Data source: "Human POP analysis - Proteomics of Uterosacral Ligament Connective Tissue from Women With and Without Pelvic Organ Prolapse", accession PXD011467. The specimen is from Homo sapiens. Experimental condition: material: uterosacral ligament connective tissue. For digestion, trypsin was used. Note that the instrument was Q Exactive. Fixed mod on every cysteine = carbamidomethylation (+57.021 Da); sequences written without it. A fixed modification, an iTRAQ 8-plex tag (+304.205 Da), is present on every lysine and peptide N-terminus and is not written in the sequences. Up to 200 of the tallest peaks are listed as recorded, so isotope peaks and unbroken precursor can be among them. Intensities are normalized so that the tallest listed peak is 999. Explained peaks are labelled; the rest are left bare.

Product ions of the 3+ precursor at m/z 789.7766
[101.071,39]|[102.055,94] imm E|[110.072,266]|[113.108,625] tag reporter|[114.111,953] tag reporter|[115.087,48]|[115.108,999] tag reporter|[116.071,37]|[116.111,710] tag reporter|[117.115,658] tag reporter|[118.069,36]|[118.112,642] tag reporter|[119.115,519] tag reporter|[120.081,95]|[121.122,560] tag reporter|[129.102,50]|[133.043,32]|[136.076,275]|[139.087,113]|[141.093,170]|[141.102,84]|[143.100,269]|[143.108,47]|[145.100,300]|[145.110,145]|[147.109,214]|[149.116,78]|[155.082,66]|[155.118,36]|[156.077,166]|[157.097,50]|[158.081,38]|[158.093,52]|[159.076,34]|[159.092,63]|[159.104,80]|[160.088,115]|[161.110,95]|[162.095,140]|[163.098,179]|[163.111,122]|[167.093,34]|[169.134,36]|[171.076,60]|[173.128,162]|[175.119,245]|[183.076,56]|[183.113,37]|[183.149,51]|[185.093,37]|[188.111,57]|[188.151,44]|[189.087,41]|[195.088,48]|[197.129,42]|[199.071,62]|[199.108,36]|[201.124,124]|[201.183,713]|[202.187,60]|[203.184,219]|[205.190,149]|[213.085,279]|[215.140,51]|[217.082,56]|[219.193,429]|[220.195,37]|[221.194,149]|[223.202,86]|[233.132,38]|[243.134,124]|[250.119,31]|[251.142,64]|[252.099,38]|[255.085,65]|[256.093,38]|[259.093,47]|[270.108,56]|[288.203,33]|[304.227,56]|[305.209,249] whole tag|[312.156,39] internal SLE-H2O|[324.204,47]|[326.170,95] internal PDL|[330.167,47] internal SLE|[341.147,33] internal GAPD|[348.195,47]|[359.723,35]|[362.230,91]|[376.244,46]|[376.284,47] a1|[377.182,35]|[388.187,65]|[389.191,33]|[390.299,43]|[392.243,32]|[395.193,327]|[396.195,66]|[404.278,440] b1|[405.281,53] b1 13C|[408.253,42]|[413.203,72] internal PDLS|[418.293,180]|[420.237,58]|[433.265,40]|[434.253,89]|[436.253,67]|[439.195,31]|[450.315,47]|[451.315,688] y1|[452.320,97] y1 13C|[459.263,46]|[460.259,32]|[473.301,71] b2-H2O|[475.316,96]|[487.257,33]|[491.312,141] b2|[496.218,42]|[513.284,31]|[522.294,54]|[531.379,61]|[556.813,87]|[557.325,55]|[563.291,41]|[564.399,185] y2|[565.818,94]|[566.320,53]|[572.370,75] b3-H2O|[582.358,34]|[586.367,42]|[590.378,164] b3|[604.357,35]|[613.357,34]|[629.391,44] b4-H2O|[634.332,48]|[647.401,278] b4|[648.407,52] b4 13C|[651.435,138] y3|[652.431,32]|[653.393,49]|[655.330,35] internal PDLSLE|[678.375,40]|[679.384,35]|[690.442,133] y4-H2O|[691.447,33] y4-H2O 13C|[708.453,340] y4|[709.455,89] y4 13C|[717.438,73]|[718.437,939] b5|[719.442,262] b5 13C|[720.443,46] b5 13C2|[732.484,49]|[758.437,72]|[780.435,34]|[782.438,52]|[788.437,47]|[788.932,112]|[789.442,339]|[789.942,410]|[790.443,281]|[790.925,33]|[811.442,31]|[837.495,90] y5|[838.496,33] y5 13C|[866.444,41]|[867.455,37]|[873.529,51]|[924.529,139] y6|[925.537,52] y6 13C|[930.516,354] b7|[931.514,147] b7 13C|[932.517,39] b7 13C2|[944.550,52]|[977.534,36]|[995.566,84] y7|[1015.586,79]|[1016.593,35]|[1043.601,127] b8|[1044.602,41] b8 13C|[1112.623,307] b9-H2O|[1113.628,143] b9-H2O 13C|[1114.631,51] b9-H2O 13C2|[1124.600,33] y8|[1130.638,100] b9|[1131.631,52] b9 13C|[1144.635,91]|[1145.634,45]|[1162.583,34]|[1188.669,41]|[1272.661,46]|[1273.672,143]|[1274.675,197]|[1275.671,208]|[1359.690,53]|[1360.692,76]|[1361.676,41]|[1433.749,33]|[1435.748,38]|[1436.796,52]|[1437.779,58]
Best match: VSVGAPDLSLEASEGSIK
Estimated confidence: almost certain, 99%
Modifications: only the fixed ones
Elemental formula: C89[13C]14H175N25[15N]2O35
Calculated mass: 2366.3154 Da
Matched intensity: 49%
Bonds covered: 16 of 17
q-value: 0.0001
Source protein: Neuroblast differentiation-associated protein AHNAK (AHNAK, Q09666)
Protein positions: 5385-5402
Organism: Homo sapiens
Precursor neutral mass: 2366.308 Da
Order not shown by the fragments: P6-D7